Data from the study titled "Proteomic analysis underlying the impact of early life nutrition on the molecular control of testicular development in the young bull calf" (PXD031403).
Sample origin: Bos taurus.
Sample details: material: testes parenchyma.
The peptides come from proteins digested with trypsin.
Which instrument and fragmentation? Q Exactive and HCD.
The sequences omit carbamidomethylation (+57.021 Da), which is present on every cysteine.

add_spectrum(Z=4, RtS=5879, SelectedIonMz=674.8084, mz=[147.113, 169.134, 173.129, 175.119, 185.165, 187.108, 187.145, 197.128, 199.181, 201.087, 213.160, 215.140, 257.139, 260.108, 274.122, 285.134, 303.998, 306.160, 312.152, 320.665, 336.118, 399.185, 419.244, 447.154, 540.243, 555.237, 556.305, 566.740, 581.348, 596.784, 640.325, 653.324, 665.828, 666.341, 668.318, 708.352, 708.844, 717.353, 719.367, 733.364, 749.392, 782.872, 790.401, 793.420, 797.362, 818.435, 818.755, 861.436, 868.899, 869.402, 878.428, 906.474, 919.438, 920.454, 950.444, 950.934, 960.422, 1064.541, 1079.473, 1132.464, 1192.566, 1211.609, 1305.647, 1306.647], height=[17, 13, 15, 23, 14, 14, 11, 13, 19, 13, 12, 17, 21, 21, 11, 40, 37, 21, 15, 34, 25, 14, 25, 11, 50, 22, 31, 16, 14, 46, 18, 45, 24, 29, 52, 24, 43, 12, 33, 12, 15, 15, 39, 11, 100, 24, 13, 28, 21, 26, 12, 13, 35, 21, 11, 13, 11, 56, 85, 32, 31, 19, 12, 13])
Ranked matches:
1. M(ox)VHNGIEYGDMQLICEAYHLMR, 0.99
Modifications: oxidation on M1
Calculated monoisotopic mass: 2695.2015 Da
Precursor mass error: +1.1 ppm
Backbone bonds with an ion: 16 of 21
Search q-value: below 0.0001
Protein match: 6-phosphogluconate dehydrogenase, decarboxylating (PGD, A0A3S5ZPM3)
Residues: 261-282
Measured neutral mass: 2695.204 Da
Ions assigned:
175.119 → y1 +R
306.160 → y2 +M
419.244 → y3 +L
556.305 → y4 +H
719.367 → y5 +Y
790.401 → y6 +A
919.438 → y7 +E
1079.473 → y8 +C
540.243 → y8++
1192.566 → y9 +I
596.784 → y9++
1305.647 → y10 +L
653.324 → y10++
717.353 → y11++ +Q
782.872 → y12++ +M
868.899 → y14++ +GD
950.444 → y15++ +Y
555.237 → b5
668.318 → b6 +I
797.362 → b7 +E
399.185 → b7++
960.422 → b8 +Y
1132.464 → b10 +GD
566.740 → b10++
708.352 → y11-H2O++
708.844 → y11-NH3++
733.364 → b7-CH4SO
640.325 → a6
201.087 → internal EA
260.108 → internal MQ
274.122 → internal IC
336.118 → internal YGD
869.402 → y14++ isotope
1306.647 → y10 isotope